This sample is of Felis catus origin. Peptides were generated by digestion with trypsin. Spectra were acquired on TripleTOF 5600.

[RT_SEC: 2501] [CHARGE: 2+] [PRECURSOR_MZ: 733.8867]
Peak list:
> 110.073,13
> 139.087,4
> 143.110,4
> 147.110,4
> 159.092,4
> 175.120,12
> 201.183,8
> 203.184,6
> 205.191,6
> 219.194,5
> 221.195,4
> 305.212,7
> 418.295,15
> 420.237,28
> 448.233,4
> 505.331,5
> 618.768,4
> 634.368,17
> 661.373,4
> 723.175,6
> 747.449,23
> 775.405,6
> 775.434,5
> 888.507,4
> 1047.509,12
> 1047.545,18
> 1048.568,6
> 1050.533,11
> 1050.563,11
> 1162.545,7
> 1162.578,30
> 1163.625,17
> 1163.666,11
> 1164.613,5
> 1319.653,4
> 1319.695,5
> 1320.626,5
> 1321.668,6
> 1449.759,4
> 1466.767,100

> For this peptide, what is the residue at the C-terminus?
Arginine (R)

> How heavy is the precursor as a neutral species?
From (m/z − 1.00728) × 2 we get 1465.759 Da.

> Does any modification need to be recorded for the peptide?
Yep: an iTRAQ 8-plex tag on the N-terminus.

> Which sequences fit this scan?
  [+304.2054]-DLQNLMSWR | 99%

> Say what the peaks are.
m/z 175.120: y1 +R
m/z 448.233: y3 +SW
m/z 1047.545: y8
m/z 420.237: b1 +[+304.2054]-D
m/z 661.373: b3 +LQ
m/z 775.434: b4 +N
m/z 888.507: b5 +L
m/z 505.331: a2
m/z 159.092: imm(W)
m/z 305.212: intact tag